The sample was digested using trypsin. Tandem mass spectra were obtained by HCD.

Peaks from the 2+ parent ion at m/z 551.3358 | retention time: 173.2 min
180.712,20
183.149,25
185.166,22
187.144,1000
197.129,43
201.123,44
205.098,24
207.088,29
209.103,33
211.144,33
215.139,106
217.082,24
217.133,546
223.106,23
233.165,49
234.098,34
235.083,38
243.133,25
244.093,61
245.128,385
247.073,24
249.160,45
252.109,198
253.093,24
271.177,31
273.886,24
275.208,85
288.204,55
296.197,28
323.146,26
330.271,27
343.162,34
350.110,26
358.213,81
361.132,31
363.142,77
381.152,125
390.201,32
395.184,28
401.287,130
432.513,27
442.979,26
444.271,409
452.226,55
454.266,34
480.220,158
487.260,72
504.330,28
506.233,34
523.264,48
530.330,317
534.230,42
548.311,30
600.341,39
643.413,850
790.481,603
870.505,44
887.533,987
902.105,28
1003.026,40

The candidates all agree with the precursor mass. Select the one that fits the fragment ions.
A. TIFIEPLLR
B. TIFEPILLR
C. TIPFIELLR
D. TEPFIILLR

Answer: C
Matches (b and y ions) = 5 for A, 5 for B, 8 for C and 2 for D.

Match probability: 0.99
Assigned peaks: {"187.144": "a2", "887.533": "y7", "643.413": "y5", "790.481": "y6", "217.133": "int(PF-28)", "444.271": "y7(2+)", "245.128": "int(PF)", "530.330": "y4", "401.287": "y3", "215.139": "b2", "358.213": "int(IPF)", "288.204": "y2", "870.505": "y7-17", "197.129": "b2-18", "600.341": "int(PFIEL)", "211.144": "int(IP)", "390.201": "int(FIE)", "271.177": "y2-17", "243.133": "int(IE)", "183.149": "int(IP-28)"}